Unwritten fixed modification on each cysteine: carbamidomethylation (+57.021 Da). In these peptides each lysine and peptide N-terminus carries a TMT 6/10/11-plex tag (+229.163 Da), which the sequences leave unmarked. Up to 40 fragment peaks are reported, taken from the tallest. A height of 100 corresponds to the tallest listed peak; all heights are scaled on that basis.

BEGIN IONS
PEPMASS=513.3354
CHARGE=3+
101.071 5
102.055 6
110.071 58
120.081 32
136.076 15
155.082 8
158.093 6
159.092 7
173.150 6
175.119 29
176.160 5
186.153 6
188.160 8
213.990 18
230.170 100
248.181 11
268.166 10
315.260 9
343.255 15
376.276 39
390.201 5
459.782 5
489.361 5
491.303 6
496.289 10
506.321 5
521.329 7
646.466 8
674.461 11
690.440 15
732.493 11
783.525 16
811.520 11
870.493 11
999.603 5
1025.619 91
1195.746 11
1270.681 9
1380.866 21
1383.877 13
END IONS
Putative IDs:
#1 IYLAKDK (confident)
Modifications: only the fixed ones | Monoisotopic mass: 1536.9848 Da | Matched intensity: 32% | Backbone bonds with an ion: 5 of 6 | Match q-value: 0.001 | Source protein: Eukaryotic translation initiation factor 3 subunit G (EIF3G, O75821) | Position in protein: 268-274 | Protein's organism: Homo sapiens | Measured neutral mass: 1536.984 Da | Order taken from the database: L3-A4
Assignments:
376.276  y1
491.303  y2
1195.746  y6
343.255  b1
506.321  b2
690.440  b4
315.260  a1
136.076  Imm-Y
230.170  intact tag

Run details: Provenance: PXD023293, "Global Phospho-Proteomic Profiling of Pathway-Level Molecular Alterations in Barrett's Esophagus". Species of origin: Homo sapiens. Experimental condition: material: esophageal biopsy; multiplexed: Barrett's esophagus, paired adjacent normal and non-Barrett's control biopsies. Proteins were proteolysed with trypsin. Tandem mass spectra were obtained on Q Exactive HF-X. Processing: isotope clusters collapsed and converted to charge 1; other peaks left as measured.